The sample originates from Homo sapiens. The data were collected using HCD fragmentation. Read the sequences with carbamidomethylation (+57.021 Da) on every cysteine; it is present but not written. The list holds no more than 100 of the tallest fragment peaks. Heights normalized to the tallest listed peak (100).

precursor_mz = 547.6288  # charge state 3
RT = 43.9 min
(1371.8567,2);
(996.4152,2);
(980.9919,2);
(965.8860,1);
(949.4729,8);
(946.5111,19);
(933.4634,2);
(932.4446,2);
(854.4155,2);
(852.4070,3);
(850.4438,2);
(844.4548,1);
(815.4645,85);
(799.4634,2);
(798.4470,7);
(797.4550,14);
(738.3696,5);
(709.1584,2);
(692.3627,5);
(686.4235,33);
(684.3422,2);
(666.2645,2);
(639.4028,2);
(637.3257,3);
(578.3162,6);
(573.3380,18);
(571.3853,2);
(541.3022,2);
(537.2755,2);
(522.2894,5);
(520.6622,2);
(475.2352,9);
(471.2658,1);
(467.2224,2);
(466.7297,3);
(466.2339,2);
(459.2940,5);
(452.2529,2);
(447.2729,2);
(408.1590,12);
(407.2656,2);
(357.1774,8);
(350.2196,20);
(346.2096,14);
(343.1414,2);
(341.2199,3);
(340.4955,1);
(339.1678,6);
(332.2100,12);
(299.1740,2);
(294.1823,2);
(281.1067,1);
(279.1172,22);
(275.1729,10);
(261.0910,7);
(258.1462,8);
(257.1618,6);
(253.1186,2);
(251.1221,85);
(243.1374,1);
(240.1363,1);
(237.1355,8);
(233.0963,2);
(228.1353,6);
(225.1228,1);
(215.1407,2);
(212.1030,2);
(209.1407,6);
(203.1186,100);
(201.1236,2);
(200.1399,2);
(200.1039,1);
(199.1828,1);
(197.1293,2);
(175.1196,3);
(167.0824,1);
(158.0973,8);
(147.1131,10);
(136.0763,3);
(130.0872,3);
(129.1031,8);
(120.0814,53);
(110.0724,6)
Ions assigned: y1 +K (147.1131), y2 +Q (275.1729), y3 +A (346.2096), y4 +L (459.2940), y5 +N (573.3380), y6 +L (686.4235), y7 +E (815.4645), y8 +M (946.5111), b2 +QK (257.1618), y1-H2O (129.1031), y1-NH3 (130.0872), y2-NH3 (258.1462), y7-H2O (797.4550), b2-NH3 (240.1363), int(AQ) (200.1039), int(LN-CO) (200.1399), int(LN) (228.1353), int(ME-CO) (233.0963), int(FM-CO) (251.1221), int(ME) (261.0910), int(FM) (279.1172), int(NLA) (299.1740), int(ELN-H2O) (339.1678), int(LNL) (341.2199), int(ELN) (357.1774), int(FME) (408.1590), imm F (120.0814), imm Y (136.0763)
Assignment: QKYKFMELNLAQK
Confidence: good
Mods: none
Theoretical neutral mass: 1639.8756 Da
Mass error: -6.7 ppm
Protein match: Prefoldin subunit 3 (VBP1, P61758)
Organism: Homo sapiens
Order taken from the database: Q1-K2, Y3-F5